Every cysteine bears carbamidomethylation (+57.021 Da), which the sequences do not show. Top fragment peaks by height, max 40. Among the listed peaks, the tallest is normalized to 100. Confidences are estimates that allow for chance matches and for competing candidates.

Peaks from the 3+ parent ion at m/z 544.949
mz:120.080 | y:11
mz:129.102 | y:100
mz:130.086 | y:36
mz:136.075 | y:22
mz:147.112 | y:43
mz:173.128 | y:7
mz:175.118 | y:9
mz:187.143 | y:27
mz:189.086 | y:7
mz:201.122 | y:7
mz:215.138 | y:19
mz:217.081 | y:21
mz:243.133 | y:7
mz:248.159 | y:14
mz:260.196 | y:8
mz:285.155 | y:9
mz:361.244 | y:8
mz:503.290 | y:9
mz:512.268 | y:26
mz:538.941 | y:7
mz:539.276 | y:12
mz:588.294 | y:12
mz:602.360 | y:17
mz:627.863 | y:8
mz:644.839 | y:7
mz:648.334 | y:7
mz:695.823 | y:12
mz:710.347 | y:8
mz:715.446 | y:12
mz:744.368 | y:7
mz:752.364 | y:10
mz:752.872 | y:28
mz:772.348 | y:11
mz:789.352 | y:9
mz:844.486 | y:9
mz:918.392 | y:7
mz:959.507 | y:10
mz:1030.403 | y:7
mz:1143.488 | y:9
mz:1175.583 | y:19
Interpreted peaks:
* 147.11 = y1 +K
* 503.29 = y4 +RAE
* 602.36 = y5 +V
* 715.45 = y6 +L
* 844.49 = y7 +E
* 959.51 = y8 +D
* 1175.58 = y10 +SE
* 588.29 = y10++
* 644.84 = y11++ +I
* 752.87 = y13++ +SE
* 789.35 = b7
* 918.39 = b8 +E
* 129.10 = y1-H2O
* 130.09 = y1-NH3
* 744.37 = y13-NH3++
* 538.94 = precursor-H2O+++
* 539.28 = precursor-NH3+++
* 173.13 = IS-CO internal
* 189.09 = SE-CO internal
* 201.12 = IS internal
* 215.14 = EI-CO internal
* 217.08 = SE internal
* 243.13 = EI internal
Plausible peptides:
  KSEISEDELVRAEK (prob. 90%)
Modifications: none; Chemical formula: C68H117N19O27; Monoisotopic mass: 1631.8366 Da; Backbone bonds with an ion: 9 of 13

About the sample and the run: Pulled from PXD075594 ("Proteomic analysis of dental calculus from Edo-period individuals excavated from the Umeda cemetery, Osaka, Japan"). Sample details: organism: Homo sapiens; material: dental calculus (archaeological). Proteins were subjected to digestion with trypsin. Run on Q Exactive Plus, fragmented with HCD.